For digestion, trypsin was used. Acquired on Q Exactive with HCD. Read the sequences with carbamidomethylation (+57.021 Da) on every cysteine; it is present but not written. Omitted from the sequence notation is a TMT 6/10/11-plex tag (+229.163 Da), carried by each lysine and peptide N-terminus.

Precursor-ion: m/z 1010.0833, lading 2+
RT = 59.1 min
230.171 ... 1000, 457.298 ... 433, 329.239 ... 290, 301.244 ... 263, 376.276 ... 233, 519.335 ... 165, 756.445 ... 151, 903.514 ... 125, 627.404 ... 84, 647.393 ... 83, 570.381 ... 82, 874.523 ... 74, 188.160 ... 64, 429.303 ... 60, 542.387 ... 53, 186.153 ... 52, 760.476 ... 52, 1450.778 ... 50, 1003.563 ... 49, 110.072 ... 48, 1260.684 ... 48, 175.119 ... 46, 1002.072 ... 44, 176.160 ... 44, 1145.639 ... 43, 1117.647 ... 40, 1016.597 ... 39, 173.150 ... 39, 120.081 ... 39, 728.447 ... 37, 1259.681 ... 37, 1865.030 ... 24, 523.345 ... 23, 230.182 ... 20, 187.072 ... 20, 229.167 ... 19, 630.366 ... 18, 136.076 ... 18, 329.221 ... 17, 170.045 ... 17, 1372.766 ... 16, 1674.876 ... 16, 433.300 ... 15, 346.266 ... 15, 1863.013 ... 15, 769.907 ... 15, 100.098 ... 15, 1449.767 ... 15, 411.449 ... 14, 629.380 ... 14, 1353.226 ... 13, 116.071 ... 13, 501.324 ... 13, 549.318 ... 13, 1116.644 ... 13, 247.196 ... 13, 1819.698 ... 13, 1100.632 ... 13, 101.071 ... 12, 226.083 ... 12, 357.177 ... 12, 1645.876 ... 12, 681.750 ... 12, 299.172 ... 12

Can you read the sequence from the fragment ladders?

The precursor ion (m/z 1010.0833, charge 2+) has a neutral mass of 2018.152 Da.

Here is the y series, read from the C-terminus and starting from water plus a proton (19.018):
y1 376.276: +357.258 = K(+229.16)
y2 519.335: +143.059 = E(+14.02)
y3 647.393: +128.058 = Q
y4 760.476: +113.083 = L/I
y5 874.523: +114.047 = N
y6 1003.563: +129.040 = E
y7 1116.644: +113.081 = L/I
y ion 1449.767: +333.123 = tentatively M(+15.99) + W, order unknown
From the end of the y ladder to the whole peptide (MH+): 569.39 = an open gap

b series read N-terminus first; origin at a proton (1.007):
b1 329.239: +328.232 = V with the terminal +229.16
b2 457.298: +128.059 = Q
b3 570.381: +113.083 = L/I
b4 627.404: +57.023 = G
b5 756.445: +129.041 = E
b6 903.514: +147.069 = F
b7 1016.597: +113.083 = L/I
b8 1145.639: +129.042 = E
b9 1259.681: +114.042 = N
b10 1372.766: +113.085 = L/I
MH+ - H2O - last b ion: 628.38 = an open gap

The peptide comes out as VQLGEFLENLQE[+14.0157]K, calculated mass 2018.145 Da. The mass differences alone cannot distinguish L from I.

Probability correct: 0.90
Ion assignments: y(1) 376.276 | y(2) 519.335 | y(3) 647.393 | y(4) 760.476 | y(5) 874.523 | y(6) 1003.563 | y(7) 1116.644 | y(10) 1449.767 | b(1) 329.239 | b(2) 457.298 | b(3) 570.381 | b(4) 627.404 | b(5) 756.445 | b(6) 903.514 | b(7) 1016.597 | b(8) 1145.639 | b(9) 1259.681 | b(10) 1372.766 | y(2)-18 501.324 | y(3)-18 629.380 | y(3)-17 630.366 | a(1) 301.244 | a(2) 429.303 | a(3) 542.387 | a(5) 728.447 | a(8) 1117.647 | int(GE) 187.072 | int(QLG) 299.172 | int(LEN) 357.177 | imm. Q 101.071 | imm. F 120.081 | whole tag 230.171 | b(9) isotope 1260.684